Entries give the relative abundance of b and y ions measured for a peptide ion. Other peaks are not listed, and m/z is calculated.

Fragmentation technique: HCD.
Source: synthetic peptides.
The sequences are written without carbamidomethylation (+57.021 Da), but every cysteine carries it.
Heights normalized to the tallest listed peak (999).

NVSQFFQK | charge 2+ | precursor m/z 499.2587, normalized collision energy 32
147.113 130 y1
214.119 270 b2
275.171 160 y2
285.158 20 y4^2+
301.151 20 b3
422.240 240 y3
569.308 240 y4
697.367 80 y5
784.399 999 y6

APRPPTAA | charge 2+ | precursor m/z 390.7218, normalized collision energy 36
161.092 850 y2
169.097 85 b2
211.629 276 b4^2+
310.679 85 b6^2+
325.198 978 b3
346.198 170 b7^2+
422.251 340 b4
456.245 319 y5
612.346 276 y6
620.352 999 b6
691.389 468 b7
709.399 489 y7

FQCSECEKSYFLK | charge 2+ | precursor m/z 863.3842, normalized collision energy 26
147.113 250 y1
260.197 290 y2
276.134 509 b2
407.265 340 y3
436.165 220 b3
657.361 210 y5
725.821 879 y11^2+
785.456 280 y6
789.850 330 y12^2+
790.331 270 b12^2+
1069.408 170 b8
1074.529 350 y8
1156.440 210 b9
1203.571 270 y9
1290.604 430 y10
1450.634 999 y11
1579.656 170 b12

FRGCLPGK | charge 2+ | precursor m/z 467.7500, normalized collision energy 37
147.113 569 y1
204.134 549 y2
261.118 60 b4^2+
301.187 749 y3
304.177 160 b2
317.660 20 b5^2+
361.198 70 b3
414.271 30 y4
521.229 999 b4
631.323 40 y6
634.313 869 b5
787.424 20 y7
788.387 230 b7

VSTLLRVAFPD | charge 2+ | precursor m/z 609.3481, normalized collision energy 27
187.108 40 b2
231.098 999 y2
288.155 10 b3
378.166 190 y3
420.769 10 b8^2+
670.425 20 b6
704.373 40 y6
769.493 20 b7
817.457 80 y7
840.530 180 b8
930.541 40 y8
987.599 490 b9
1031.588 60 y9
1118.620 30 y10

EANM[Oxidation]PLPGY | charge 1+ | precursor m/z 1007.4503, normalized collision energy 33
201.087 20 b2
239.103 20 y2
315.130 360 b3
336.155 999 y3
449.239 40 y4
462.165 470 b4
546.292 120 y5
559.218 110 b5
672.302 130 b6
693.328 10 y6

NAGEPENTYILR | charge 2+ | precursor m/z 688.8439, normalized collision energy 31
175.119 80 y1
186.087 559 b2
243.109 190 b3
288.203 50 y2
372.151 120 b4
401.287 40 y3
503.272 210 y8^2+
564.350 50 y4
665.398 40 y5
779.441 120 y6
908.484 60 y7
1005.536 999 y8
1134.579 40 y9
1191.600 170 y10

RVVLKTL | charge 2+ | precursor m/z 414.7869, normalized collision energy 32
132.102 150 y1
233.150 380 y2
256.177 30 b2
298.716 20 b5^2+
349.240 400 b6^2+
355.245 180 b3
361.245 30 y3
468.329 519 b4
596.424 999 b5
697.472 30 b6

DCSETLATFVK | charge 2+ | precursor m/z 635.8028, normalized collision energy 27
147.113 90 y1
246.181 60 y2
276.065 509 b2
363.097 80 b3
393.250 100 y3
492.139 40 b4
494.297 170 y4
565.334 250 y5
578.289 60 y10^2+
593.187 40 b5
678.419 200 y6
706.271 30 b6
777.308 10 b7
779.466 410 y7
908.509 280 y8
995.541 999 y9

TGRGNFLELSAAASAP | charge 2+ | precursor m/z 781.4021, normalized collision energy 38
159.076 50 b2
187.108 999 y2
315.178 20 b3
438.222 100 b8^2+
486.242 30 b5
494.764 30 b9^2+
538.280 50 b10^2+
573.799 10 b11^2+
633.310 80 b6
746.394 120 b7
875.437 330 b8
988.521 60 b9
1075.553 50 b10
1076.562 10 y11
1146.590 30 b11
1217.627 20 b12
1375.696 40 b14

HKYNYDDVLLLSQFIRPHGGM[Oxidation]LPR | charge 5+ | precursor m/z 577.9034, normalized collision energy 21
411.182 250 b6^2+
468.696 250 b7^2+
504.602 500 y13^3+
518.230 500 b8^2+
542.296 500 y14^3+
574.772 500 b9^2+
579.991 749 y15^3+
617.686 999 y16^3+
631.314 749 b10^2+
648.853 500 y11^2+
689.051 250 y18^3+
712.883 250 y12^2+
756.399 500 y13^2+

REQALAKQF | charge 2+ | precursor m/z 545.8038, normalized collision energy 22
166.086 60 y1
286.151 30 b2
294.145 410 y2
422.240 90 y3
463.264 739 b8^2+
493.277 80 y4
598.331 180 b5
669.368 310 b6
797.463 999 b7